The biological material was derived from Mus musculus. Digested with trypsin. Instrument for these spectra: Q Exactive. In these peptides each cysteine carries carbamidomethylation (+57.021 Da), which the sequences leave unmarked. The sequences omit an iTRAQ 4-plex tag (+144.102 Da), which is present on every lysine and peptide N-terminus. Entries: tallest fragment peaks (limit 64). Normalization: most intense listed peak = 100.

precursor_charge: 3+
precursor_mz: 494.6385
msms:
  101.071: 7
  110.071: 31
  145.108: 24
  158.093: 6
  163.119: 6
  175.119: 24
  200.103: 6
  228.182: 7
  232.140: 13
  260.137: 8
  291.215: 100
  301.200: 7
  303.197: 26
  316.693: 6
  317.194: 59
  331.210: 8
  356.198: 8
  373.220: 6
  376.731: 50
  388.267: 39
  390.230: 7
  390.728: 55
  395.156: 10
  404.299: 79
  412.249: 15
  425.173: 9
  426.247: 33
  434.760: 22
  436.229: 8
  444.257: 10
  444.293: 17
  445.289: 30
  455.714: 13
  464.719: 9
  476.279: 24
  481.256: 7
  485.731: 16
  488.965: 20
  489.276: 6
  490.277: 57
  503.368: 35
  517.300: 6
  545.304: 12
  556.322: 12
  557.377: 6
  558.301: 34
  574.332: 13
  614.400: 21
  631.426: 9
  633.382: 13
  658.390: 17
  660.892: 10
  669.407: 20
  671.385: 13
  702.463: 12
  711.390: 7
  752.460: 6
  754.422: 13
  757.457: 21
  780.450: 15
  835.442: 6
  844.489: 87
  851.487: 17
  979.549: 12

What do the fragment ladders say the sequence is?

The 3+ precursor ion, m/z 494.6385, has neutral mass 1480.894 Da.

y series, read from the C-terminus, starting from water plus a proton (19.018):
y1 291.215: +272.197 = K(+144.10)
y2 404.299: +113.084 = L/I
y3 503.368: +99.069 = V
y4 631.426: +128.058 = Q
y5 702.463: +71.037 = A
Intact peptide (MH+) less the final y ion: 779.44 = a stretch that the mass alone does not identify

Reading from the N-terminal end, the b series starts at a proton (1.007):
b1 232.140: +231.133 = S with the terminal +144.10
b3 633.382: +401.242 = perhaps E + K(+144.10) (order unknown)
b4 780.450: +147.068 = F
b5 851.487: +71.037 = A
b6 979.549: +128.062 = Q
From the last b ion to the whole peptide (MH+ - H2O): 484.34 = a stretch that the mass alone does not identify

So far the sequence reads S[401.242 Da]FAQVLK, with masses in place of the unread parts. L is written for L/I.

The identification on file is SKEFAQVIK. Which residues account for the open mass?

The gap of 401.242 is K[iTRAQ4plex]E, calculated 401.240.
The whole peptide comes to 1480.898 Da, against 1480.894 measured.

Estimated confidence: 0.99
Annotated peaks: 101.071: Q immonium; 145.108: cleaved tag; 200.103: internal-AQ; 232.140: b1; 291.215: y1; 317.194: b3 2+; 390.728: b4 2+; 404.299: y2; 426.247: b5 2+; 488.965: parent-NH3 3+; 490.277: b6 2+; 503.368: y3; 614.400: y4-NH3; 631.426: y4; 633.382: b3; 702.463: y5; 752.460: a4; 780.450: b4; 851.487: b5; 979.549: b6